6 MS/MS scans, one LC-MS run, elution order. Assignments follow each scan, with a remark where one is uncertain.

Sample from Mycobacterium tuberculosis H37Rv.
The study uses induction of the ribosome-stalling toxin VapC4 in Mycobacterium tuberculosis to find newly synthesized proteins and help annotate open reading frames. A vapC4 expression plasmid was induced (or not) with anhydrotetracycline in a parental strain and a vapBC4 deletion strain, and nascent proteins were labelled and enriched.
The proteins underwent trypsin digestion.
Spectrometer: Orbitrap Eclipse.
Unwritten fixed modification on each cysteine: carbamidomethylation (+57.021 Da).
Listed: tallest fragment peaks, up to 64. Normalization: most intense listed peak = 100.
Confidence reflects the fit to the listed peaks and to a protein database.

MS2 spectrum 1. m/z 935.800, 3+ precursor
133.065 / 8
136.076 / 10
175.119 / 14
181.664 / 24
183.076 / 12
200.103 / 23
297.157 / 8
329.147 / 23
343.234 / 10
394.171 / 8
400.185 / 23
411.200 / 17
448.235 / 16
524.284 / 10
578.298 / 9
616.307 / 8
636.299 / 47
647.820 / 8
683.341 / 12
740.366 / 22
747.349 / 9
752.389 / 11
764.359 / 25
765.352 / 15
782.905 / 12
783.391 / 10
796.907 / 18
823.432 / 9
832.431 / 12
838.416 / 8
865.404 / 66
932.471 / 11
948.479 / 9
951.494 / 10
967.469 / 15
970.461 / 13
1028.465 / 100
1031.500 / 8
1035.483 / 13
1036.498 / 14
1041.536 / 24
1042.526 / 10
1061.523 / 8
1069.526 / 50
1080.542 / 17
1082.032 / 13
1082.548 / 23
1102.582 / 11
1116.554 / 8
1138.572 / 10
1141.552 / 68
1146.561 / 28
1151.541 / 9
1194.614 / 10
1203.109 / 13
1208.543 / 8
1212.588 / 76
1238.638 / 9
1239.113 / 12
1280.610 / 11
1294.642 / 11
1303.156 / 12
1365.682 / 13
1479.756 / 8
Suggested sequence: AQEAIEGDRVPGAANIALYTQGMCLR via the M+1 peak
Assignment confidence: 99%
Peak assignments: y1 +R at 175.12 | y3 +CL at 448.24 | y5 +GM at 636.30 | y6 +Q at 764.36 | y7 +T at 865.40 | y8 +Y at 1028.47 | y9 +L at 1141.55 | y10 +A at 1212.59 | y20^2+ at 1082.03 | y21^2+ +E at 1146.56 | y22^2+ +I at 1203.11 | y23^2+ +A at 1238.64 | y24^2+ +E at 1303.16 | b2 +AQ at 200.10 | b3 +E at 329.15 | b4 +A at 400.19 | b9 at 970.46 | b10 +V at 1069.53 | b13 +PGA at 1294.64 | b13^2+ at 647.82 | b14 +A at 1365.68 | b14^2+ at 683.34 | b15^2+ +N at 740.37 | b16^2+ +I at 796.91 | b17^2+ +A at 832.43 | y22-NH3^2+ at 1194.61 | b2-NH3 at 183.08 | b17-H2O^2+ at 823.43 | a10 at 1041.54 | int PGAA at 297.16 | int PGAAN at 411.20 | int PGAANI at 524.28 | imm. Y at 136.08

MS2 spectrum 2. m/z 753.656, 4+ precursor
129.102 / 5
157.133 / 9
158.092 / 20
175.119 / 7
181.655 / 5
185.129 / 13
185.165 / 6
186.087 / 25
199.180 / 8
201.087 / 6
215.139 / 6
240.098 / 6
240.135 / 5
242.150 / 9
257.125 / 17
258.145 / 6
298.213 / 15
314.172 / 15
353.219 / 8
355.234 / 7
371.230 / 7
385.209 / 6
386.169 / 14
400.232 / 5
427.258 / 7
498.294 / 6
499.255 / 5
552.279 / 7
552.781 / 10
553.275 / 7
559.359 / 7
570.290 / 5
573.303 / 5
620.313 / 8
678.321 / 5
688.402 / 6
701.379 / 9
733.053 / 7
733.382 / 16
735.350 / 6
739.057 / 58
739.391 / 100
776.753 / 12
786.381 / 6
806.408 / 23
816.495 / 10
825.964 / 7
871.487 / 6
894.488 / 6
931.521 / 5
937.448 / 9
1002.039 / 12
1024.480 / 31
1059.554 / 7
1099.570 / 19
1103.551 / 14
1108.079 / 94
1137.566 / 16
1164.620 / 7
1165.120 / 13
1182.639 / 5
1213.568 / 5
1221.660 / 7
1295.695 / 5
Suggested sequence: NAAELALIPDTNHLELLNHDKEGTLLR via the M+1 peak
Assignment confidence: 99%
Peak assignments: y1 +R at 175.12 | y5 at 559.36 | y6 +E at 688.40 | y7 +K at 816.50 | y8 +D at 931.52 | y10 +NH at 1182.64 | y11 +L at 1295.70 | y14^2+ +LEL at 825.96 | y15^2+ +H at 894.49 | y17^2+ +TN at 1002.04 | y18^2+ +D at 1059.55 | y19^2+ +P at 1108.08 | y19^3+ at 739.06 | y20^2+ +I at 1164.62 | y20^3+ at 776.75 | b2 +NA at 186.09 | b3 +A at 257.13 | b4 +E at 386.17 | b5 +L at 499.26 | b6 +A at 570.29 | y7-NH3^2+ at 400.23 | y19-NH3^2+ at 1099.57 | b3-NH3 at 240.10 | b6-H2O at 552.28 | a2 at 158.09 | int LA-CO at 157.13 | int LA at 185.13 | int AE at 201.09 | int TL at 215.14 | int KE-H2O at 240.14 | int KE at 258.15 | int LAL at 298.21 | int AEL at 314.17 | int AAEL at 385.21 | int ELAL at 427.26 | int PDTNHL at 678.32 | y19^3+ iso1 at 739.39 | y20^2+ iso1 at 1165.12

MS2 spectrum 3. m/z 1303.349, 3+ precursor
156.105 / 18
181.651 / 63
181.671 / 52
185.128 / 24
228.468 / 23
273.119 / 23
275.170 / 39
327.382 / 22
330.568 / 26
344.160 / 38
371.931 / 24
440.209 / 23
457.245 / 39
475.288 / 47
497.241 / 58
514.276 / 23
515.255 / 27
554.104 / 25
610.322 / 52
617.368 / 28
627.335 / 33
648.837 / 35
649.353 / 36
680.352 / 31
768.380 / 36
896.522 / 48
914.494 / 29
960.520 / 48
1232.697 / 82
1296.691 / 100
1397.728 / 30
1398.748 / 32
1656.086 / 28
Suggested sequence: ALSNAGLSAADIDGVIVTTNTHFLQTPPAAPM[Oxidation]VAASLGAK via the M+1 peak
Assignment confidence: 60%
Peak assignments: y3 +GAK at 275.17 | y5 +SL at 475.29 | y7 +AA at 617.37 | y10 +PM[Oxidation]V at 960.52 | y14 at 1296.69 | y15 +T at 1397.73 | b2 +AL at 185.13 | b5 +SNA at 457.25 | b7 +GL at 627.34 | y10-CH4SO at 896.52 | y14-CH4SO at 1232.70 | b5-NH3 at 440.21 | b6-NH3 at 497.24 | b7-NH3 at 610.32 | b9-NH3 at 768.38 | int SNA at 273.12 | int PM[Oxidation]V at 344.16

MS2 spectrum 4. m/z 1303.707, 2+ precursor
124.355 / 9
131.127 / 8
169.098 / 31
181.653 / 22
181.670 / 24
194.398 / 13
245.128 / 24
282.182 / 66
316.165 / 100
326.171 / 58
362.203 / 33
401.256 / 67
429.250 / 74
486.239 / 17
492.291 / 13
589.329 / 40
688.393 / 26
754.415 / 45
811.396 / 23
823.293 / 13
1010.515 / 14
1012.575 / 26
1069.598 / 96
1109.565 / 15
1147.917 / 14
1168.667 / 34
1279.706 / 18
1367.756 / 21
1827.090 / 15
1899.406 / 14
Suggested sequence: FPALPLDPSAMVAQVGPQVVNINTK
Assignment confidence: 90%
Peak assignments: y3 +NTK at 362.20 | y5 +NI at 589.33 | y6 +V at 688.39 | y9 +PQV at 1012.58 | y10 +G at 1069.60 | y11 +V at 1168.67 | y13 +AQ at 1367.76 | b2 +FP at 245.13 | b3 +A at 316.17 | b4 +L at 429.25 | b7 +PLD at 754.42 | y12-NH3 at 1279.71 | a4 at 401.26 | int PA at 169.10 | int PAL at 282.18 | int PLD at 326.17 | int PSAMV at 486.24

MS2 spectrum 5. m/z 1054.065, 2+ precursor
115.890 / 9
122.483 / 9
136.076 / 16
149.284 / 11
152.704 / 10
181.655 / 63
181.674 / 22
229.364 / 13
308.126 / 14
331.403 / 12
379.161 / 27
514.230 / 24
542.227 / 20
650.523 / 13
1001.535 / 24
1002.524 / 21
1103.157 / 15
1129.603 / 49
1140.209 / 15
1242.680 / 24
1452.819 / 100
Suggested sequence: AYSGYIPILGAPW[Dioxidation]LADLVR
Assignment confidence: 35%
Peak assignments: y8 at 1001.54 | y10 +GA at 1129.60 | y11 +L at 1242.68 | y13 +PI at 1452.82 | b4 at 379.16 | b5 +Y at 542.23 | a5 at 514.23 | int YSG at 308.13 | imm. Y at 136.08

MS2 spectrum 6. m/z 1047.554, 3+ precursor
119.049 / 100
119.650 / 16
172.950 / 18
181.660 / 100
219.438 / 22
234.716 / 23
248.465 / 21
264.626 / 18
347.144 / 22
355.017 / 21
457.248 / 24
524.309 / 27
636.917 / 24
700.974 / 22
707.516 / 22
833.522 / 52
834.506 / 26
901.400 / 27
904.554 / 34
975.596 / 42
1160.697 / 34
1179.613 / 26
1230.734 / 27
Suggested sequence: TYSPPYTIAAIGDAAAM[Oxidation]QAALAAAPLVTLYK via the M+1 peak
Assignment confidence: 60%
Peak assignments: y4 at 524.31 | y7 +PLV at 833.52 | y8 +A at 904.55 | y9 +A at 975.60 | y12 +ALA at 1230.73